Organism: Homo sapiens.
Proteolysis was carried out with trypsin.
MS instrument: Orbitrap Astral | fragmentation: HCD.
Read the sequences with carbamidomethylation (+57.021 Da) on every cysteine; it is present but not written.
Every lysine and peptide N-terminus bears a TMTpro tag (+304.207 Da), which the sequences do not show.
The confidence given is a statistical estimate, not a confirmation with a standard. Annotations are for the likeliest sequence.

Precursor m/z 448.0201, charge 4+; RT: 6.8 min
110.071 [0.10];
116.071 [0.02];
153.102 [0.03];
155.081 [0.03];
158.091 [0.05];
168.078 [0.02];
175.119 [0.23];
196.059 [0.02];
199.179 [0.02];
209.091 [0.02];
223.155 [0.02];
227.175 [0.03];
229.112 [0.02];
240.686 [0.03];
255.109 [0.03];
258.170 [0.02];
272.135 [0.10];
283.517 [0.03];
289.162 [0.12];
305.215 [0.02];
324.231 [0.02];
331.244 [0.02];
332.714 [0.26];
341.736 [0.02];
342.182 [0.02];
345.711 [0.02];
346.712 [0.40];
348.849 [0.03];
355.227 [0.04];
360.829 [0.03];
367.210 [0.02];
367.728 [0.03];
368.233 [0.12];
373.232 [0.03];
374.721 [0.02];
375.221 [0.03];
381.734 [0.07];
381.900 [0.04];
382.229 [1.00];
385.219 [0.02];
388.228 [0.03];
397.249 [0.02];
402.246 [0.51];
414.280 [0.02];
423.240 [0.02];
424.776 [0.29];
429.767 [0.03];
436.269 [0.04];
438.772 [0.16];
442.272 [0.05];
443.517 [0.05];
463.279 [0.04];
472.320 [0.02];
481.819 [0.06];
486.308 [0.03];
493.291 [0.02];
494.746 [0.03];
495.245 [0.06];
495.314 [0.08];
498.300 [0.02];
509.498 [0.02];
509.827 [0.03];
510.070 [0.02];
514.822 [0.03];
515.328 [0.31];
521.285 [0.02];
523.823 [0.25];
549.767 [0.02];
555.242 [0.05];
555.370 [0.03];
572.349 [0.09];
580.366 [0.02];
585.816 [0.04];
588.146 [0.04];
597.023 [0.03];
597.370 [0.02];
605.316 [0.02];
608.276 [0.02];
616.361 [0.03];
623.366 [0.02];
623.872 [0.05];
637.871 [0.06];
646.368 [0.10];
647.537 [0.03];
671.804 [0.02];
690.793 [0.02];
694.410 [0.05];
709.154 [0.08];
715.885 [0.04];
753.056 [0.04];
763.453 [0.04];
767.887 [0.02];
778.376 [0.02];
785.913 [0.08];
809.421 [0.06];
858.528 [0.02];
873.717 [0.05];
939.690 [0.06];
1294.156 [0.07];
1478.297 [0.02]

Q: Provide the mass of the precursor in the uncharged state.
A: 1788.051 Da; that is (m/z − 1.00728) times 4.

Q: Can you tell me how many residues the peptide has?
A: Residues: 13.

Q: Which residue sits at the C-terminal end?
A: Arginine (R).

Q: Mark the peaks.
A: y1 175.119 | y2 289.162 | y3 402.246 | y4 515.328 | y4^2 258.170 | y5 646.368 | b1 442.272 | b3^2 346.712 | b4 763.453 | b4^2 382.229 | b5^2 438.772 | b6^2 495.314 | b7^2 523.823 | b8^2 572.349 | b8^3 381.900 | b9^2 637.871 | b10^2 694.410 | b10^3 463.279 | y1-NH3 158.091 | y2-NH3 272.135 | y3-NH3 385.219 | y4-NH3 498.300 | b5-H2O 858.528 | b5-H2O^2 429.767 | b6-H2O^2 486.308 | b7-H2O^2 514.822 | a1 414.280 | precursor-H2O^4 443.517 | precursor^3 597.023 | internal GP 155.081 | internal IL-CO 199.179 | internal IL 227.175 | internal PML 342.182 | imm(H) 110.071 | intact tag 305.215

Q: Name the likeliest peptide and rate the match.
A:
1. HLHAILGPMLLNR | 99%

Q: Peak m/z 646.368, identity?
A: m/z 646.368 = y5; the last 5 residues (MLLNR), charge 1+.